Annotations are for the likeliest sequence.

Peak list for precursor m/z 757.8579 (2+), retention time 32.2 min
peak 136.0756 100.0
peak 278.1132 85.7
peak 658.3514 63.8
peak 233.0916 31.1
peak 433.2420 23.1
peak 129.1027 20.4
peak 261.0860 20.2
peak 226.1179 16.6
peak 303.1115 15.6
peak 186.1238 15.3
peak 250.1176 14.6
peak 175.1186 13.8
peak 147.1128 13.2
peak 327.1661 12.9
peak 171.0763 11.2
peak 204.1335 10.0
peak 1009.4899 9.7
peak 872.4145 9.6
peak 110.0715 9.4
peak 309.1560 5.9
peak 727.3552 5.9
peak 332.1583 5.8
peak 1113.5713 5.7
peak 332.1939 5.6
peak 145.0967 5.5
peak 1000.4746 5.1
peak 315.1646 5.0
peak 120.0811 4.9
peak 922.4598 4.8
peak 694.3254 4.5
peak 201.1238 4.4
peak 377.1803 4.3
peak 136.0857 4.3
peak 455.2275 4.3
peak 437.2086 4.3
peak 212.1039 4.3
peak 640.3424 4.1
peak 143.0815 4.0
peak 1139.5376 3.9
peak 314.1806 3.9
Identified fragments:
- Imm-Y, 136.0756
- b2, 278.1132
- y6, 658.3514
- y4, 433.2420
- y1-H2O, 129.1027
- b2-NH3, 261.0860
- internal PQ, 226.1179
- y2-H2O, 186.1238
- a2, 250.1176
- y1, 147.1128
- internal TPQ, 327.1661
- y2, 204.1335
- y9, 1009.4899
- internal TPQ-H2O, 309.1560
- y3, 332.1939
- y3-NH3, 315.1646
- y8, 922.4598
- b3, 377.1803
- internal PQTQ, 455.2275
- y6-H2O, 640.3424
- y3-H2O, 314.1806
Ranked matches:
1. YNVESYTPQTQGK: firm
Calculated mass: 1513.7049 Da | Matched intensity: 74% | From protein: Complement component C8 beta chain (C8B, P07358) | Protein positions: 214-226 | Cleavage: one end was not made by the enzyme

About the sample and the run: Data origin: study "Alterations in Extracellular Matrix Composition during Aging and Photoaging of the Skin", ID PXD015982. The sample material stems from Homo sapiens. Sample conditions: material: skin, hip; extract: cellular fraction (NaCl/CHAPS). Proteolysis was carried out with trypsin. The mass spectrometer was LTQ Orbitrap Velos.